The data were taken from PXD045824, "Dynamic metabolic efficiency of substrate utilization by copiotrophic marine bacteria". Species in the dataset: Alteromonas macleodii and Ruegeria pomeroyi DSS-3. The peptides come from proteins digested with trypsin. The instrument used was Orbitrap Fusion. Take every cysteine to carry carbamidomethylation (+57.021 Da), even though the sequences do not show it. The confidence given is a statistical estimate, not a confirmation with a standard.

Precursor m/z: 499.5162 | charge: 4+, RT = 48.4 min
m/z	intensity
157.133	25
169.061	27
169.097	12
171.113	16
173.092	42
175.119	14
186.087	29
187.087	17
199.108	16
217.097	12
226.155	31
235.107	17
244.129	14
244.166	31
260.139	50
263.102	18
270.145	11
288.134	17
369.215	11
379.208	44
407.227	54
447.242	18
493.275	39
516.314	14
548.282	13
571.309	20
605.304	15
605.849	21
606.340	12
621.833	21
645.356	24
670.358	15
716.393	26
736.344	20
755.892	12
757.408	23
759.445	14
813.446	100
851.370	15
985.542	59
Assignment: TAALQSGQVHM[Oxidation]INRVEPK (prob. 60%); else other (prob. 40%)
Measured neutral mass: 1994.036 Da
Interpreted peaks:
- b2, 173.09
- y2-H2O, 226.16
- b3, 244.13
- y2, 244.17
- y13(2+), 755.89
Another precursor seems to contribute: GQPAEVLER [z=2] - y1 175.12, b2 186.09, y4 516.31, y5 645.36, y6 716.39, y7 813.45